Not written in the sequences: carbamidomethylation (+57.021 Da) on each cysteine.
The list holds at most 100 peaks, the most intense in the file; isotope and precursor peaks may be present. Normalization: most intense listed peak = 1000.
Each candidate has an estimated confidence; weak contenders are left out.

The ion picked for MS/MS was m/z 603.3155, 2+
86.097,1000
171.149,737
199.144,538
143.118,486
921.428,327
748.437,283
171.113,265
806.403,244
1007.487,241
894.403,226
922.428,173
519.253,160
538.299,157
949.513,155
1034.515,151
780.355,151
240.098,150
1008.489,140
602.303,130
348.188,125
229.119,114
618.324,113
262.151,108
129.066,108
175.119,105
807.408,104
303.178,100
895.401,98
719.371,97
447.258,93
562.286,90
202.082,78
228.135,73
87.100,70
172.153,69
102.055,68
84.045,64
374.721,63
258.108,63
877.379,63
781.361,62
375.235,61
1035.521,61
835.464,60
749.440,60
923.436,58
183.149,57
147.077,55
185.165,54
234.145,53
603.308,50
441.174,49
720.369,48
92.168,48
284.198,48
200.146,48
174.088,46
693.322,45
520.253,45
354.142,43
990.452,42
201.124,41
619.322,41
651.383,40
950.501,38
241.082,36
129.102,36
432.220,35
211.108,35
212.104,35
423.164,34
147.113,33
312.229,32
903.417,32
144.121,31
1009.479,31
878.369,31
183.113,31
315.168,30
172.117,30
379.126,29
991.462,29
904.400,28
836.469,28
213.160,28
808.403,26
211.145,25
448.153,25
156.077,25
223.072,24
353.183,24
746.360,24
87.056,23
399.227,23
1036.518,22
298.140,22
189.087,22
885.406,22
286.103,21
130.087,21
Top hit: VVLNSMDVNSK (0.99)
Mods: none | Calculated monoisotopic mass: 1204.6122 Da | Protein match: Tyrosine-protein phosphatase non-receptor type substrate 1 (Sirpa, P97797) | Organism: Mus musculus | Measured neutral mass: 1204.616 Da
Matched peaks:
| m/z | ion |
|---|---|
| 86.097 | Imm-L/I |
| 171.149 | a2 |
| 199.144 | b2 |
| 1007.487 | y9 |
| 894.403 | y8 |
| 780.355 | y7 |
| 1008.489 | y9 isotope |
| 348.188 | y3 |
| 895.401 | y8 isotope |
| 447.258 | y4 |
| 562.286 | y5 |
| 202.082 | NS internal |
| 228.135 | LN internal |
| 87.100 | Imm-L/I isotope |
| 172.153 | a2 isotope |
| 877.379 | y8-NH3 |
| 781.361 | y7 isotope |
| 185.165 | VL-CO internal |
| 234.145 | y2 |
| 200.146 | b2 isotope |
| 174.088 | NS-CO internal |
| 693.322 | y6 |
| 990.452 | y9-NH3 |
| 129.102 | y1-H2O |
| 147.113 | y1 |
| 312.229 | b3 |
| 315.168 | LNS internal |
| 991.462 | y9-NH3 isotope |
| 213.160 | VL internal |
| 448.153 | NSMD internal |
| 87.056 | Imm-N |
| 130.087 | y1-NH3 |

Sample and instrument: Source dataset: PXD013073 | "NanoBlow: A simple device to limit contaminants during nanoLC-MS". Source organism: Mus musculus. Sample conditions: material: brain tryptic digest; dose: 500 ng peptide injected. Peptides were produced with trypsin as the protease. Recorded with HCD fragmentation (instrument: Q Exactive).